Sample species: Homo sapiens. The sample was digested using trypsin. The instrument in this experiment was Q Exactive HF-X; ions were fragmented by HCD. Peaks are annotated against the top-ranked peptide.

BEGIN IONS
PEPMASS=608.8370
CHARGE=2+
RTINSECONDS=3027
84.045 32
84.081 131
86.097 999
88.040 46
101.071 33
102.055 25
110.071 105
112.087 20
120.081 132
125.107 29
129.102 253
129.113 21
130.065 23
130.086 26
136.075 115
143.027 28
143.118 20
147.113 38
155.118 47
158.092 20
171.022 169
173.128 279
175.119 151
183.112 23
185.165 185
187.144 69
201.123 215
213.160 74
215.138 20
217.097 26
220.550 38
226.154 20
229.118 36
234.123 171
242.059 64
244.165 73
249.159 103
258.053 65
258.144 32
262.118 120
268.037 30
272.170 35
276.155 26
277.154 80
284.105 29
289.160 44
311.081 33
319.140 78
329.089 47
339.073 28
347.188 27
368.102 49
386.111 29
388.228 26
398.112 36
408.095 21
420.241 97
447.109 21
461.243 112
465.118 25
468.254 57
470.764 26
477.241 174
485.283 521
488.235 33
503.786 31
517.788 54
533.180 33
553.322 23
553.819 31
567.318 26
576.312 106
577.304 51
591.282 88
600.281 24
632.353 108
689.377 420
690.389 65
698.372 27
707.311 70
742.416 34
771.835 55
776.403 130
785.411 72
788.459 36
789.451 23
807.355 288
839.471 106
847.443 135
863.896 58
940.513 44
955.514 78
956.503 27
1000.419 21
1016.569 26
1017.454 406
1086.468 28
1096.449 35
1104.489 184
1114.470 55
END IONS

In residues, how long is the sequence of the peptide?
11 residues in total.

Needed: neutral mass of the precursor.
A neutral mass of 1215.659 Da follows from (m/z − 1.00728) × 2.

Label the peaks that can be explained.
[(175.119, "y1"), (272.170, "y2"), (742.416, "y7"), (839.471, "y8"), (420.241, "y8++"), (940.513, "y9"), (470.764, "y9++"), (277.154, "b2"), (158.092, "y1-NH3"), (249.159, "a2"), (86.097, "imm L/I"), (112.087, "imm R-NH3"), (129.113, "imm R"), (136.075, "imm Y")]

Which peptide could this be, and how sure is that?
1. LYTPSGNIVPR, probability 90%
2. LYTPSGINVPR, probability 5%

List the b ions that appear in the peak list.
b2.

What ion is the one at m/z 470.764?
Peak at m/z 470.764, assigned y9++: the last 9 residues (TPSGNIVPR), charge 2+.